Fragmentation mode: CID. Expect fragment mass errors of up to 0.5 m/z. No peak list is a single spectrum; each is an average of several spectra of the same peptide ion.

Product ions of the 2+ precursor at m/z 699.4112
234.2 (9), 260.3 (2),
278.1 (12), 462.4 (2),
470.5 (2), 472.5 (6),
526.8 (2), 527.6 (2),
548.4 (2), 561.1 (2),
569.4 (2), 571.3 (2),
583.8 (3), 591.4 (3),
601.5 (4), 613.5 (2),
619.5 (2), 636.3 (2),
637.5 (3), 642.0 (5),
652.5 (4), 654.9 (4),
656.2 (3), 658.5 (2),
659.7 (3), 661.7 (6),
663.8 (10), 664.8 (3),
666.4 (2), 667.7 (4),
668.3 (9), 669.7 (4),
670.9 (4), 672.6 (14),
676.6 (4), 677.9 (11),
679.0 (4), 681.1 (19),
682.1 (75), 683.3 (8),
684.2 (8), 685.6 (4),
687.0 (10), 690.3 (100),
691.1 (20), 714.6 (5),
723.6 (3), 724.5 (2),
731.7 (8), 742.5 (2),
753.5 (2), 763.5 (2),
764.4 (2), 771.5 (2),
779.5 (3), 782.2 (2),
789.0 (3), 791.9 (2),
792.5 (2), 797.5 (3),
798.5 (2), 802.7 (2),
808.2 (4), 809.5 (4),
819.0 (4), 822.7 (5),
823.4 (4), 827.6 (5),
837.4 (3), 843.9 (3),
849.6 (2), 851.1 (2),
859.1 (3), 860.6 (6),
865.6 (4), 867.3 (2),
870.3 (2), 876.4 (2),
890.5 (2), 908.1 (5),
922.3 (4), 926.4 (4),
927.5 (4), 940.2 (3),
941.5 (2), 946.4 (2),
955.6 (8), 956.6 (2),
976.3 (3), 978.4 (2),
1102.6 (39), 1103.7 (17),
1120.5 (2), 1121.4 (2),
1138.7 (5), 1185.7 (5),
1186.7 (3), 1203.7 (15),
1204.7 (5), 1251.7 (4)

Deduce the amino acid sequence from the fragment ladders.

With a charge of 2+, the precursor at m/z 699.4112 amounts to 1396.808 Da as a neutral molecule.

From the C-terminus, the y series, with water plus one proton (19.018) as its origin:
y2 260.3: +241.3 = a gap that may be K/Q + L/I (this step gives no order)
y4 472.5: +212.2 = a gap that may be D + P, or L/I + V (this step gives no order)
y5 601.5: +129.0 = E
y6 714.6: +113.1 = L/I
y7 827.6: +113.0 = L/I
y8 955.6: +128.0 = K/Q
y9 1102.6: +147.0 = F
y10 1203.7: +101.1 = T
What remains between the final y ion and the whole peptide (MH+)? 194.1 = a gap that may be G + H, or P + P (this step gives no order)

b series (read from the N-terminus; start 1.007, a proton):
b(n) 571.3: +570.3 = an open gap
b(n) 684.2: +112.9 = L/I
b(n) 797.5: +113.3 = L/I
b(n) 926.4: +128.9 = E
b(n) 1138.7: +212.3 = a gap that may be D + P, or L/I + V (this step gives no order)
b(n) 1251.7: +113.0 = L/I
Between the last b ion and the whole peptide (MH+ - H2O): 128.1 = K/Q

Reading, N- to C-terminus: [gap 194.1]TF(K/Q)LLE[gap 212.3]L(K/Q) (unresolved stretches are given as masses). Read L as L or I.

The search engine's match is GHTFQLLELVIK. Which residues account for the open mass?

194.1: GH, 194.080 by calculation
212.3: LV, 212.152 by calculation
Its calculated mass is 1396.808 Da, and the precursor gives 1396.808.

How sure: 99%
Peak identities: 690.3 (p-18^2) | 1102.6 (y9) | 1103.7 (y9+i) | 1203.7 (y10) | 278.1 (b3-18) | 684.2 (b6) | 955.6 (y8) | 472.5 (y4) | 714.6 (y6) | 827.6 (y7) | 1204.7 (y10+i) | 1138.7 (b10) | 1185.7 (y10-18) | 926.4 (b8) | 809.5 (y7-18) | 601.5 (y5) | 1251.7 (b11) | 797.5 (b7) | 779.5 (b7-18) | 1120.5 (b10-18) | 260.3 (y2) | 571.3 (b5) | 956.6 (y8+i) | 1121.4 (b10-18+i) | 798.5 (b7+i)